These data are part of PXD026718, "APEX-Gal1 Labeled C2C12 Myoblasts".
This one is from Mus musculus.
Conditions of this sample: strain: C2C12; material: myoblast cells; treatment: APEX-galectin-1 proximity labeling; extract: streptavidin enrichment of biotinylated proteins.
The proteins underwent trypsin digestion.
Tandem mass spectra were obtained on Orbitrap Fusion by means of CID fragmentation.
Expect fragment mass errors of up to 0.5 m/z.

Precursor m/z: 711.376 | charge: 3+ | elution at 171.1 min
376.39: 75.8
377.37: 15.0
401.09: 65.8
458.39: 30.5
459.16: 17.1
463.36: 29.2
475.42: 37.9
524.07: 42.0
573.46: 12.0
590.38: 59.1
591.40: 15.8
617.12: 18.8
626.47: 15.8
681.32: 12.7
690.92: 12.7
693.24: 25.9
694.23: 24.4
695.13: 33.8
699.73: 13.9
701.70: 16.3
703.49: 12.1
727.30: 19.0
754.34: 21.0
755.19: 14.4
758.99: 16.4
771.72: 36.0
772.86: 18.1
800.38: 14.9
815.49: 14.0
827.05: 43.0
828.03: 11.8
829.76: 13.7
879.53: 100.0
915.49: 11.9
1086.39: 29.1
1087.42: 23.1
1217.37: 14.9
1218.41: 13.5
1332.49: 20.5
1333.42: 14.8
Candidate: LEGPFNIESVMDPIDVK[+229.1629] (0.99)
Elemental formula: C93[13C]4H155N20[15N]O30S
Calculated mass: 2131.1074 Da
Matched intensity: 56%
Cleavages seen: 9 of 16
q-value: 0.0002
Neutral mass: 2131.106 Da
Residues whose order the peaks leave open: L1-I7, S9-V10
Fragment matches: 376.39 -> y1; 401.09 -> y5^2+; 590.38 -> y3; 524.07 -> y7^2+; 475.42 -> y2; 771.72 -> b14^2+ or b7; 458.39 -> y6^2+ or y2-NH3; 1086.39 -> b10; 1087.42 -> b10 isotope; 754.34 -> b7-NH3; 1332.49 -> b12; 617.12 -> y9^2+; 591.40 -> y3 isotope; 377.37 -> y1 isotope; 800.38 -> y5; 1333.42 -> b12 isotope; 829.76 -> b15^2+; 681.32 -> y10^2+; 703.49 -> y4; 573.46 -> y8^2+ or y3-NH3; 915.49 -> y6